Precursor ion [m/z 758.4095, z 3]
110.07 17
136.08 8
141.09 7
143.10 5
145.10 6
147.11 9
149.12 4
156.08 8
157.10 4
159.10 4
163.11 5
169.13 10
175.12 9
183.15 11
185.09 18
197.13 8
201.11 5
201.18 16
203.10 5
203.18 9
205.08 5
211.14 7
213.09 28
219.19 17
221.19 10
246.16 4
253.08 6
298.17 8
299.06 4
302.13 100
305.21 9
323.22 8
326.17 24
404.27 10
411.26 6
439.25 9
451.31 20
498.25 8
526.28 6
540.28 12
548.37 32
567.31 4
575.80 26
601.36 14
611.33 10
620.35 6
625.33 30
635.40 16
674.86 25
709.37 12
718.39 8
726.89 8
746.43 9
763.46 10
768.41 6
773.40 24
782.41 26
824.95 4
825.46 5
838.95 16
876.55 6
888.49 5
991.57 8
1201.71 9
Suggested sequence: [+304.2054]-VTDHQGHAVVSQLVPVPDA
Conf.: 99%
Calculated mass: 2272.2118 Da
Explained intensity: 50%
Source protein: Alpha-mannosidase (C7M84_021358, A0A3R7QZR3)
Residues: 545-563
Protein's organism: Penaeus vannamei
Residues whose order the peaks leave open: T2-D3, H4-H7, P15-V16, D18-A19
What each peak is: {"y3+": 302.13, "b9++": 625.33, "int PD": 213.09, "b12++": 782.41, "b8++": 575.80, "b10++": 674.86, "b12-H2O++": 773.40, "int PD-CO": 185.09, "imm. H": 110.07, "b13++": 838.95, "b7++": 540.28, "b11-H2O++": 709.37, "int VP-CO": 169.13, "b1+": 404.27, "b11++": 718.39, "int VP": 197.13, "y5+": 498.25, "b3+": 620.35, "b14++": 888.49, "y2+": 205.08}

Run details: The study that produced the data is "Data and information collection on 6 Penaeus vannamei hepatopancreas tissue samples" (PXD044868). Species of origin: Penaeus vannamei. Recorded for this sample: material: hepatopancreas; treatment: white spot syndrome virus infection; time: 12 h post infection. The proteins were cleaved with trypsin. Measurements were performed with Q Exactive HF as the instrument.